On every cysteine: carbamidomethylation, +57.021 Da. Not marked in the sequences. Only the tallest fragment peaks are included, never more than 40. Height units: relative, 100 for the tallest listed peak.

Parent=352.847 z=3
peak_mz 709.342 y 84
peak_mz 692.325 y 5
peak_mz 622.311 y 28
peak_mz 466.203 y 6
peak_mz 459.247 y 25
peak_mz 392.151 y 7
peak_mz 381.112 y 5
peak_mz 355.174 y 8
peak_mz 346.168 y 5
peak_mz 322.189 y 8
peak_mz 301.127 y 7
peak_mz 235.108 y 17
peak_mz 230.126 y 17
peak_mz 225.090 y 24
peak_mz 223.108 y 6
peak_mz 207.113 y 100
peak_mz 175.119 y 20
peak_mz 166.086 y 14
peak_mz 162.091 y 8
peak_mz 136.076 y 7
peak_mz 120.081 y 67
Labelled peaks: y1+ +R at 175.119, y2+ +F at 322.189, y3+ +H at 459.247, y3++ at 230.126, y4+ +Y at 622.311, y5+ +S at 709.342, y5++ at 355.174, y5-NH3+ at 692.325, y5-H2O++ at 346.168, int(SF-CO) at 207.113, int(SF) at 235.108, F immonium at 120.081, Y immonium at 136.076
Proposed peptides:
* ISFSYHFR, probability 0.99
Molecular formula: C51H69N13O12
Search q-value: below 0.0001
Organism: Brucella abortus
Measured neutral mass: 1055.519 Da

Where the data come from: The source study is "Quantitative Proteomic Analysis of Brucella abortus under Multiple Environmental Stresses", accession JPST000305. organism=Brucella abortus. Sample details: strain: 104-M; material: cells. Digest: trypsin. Source instrument: Q Exactive.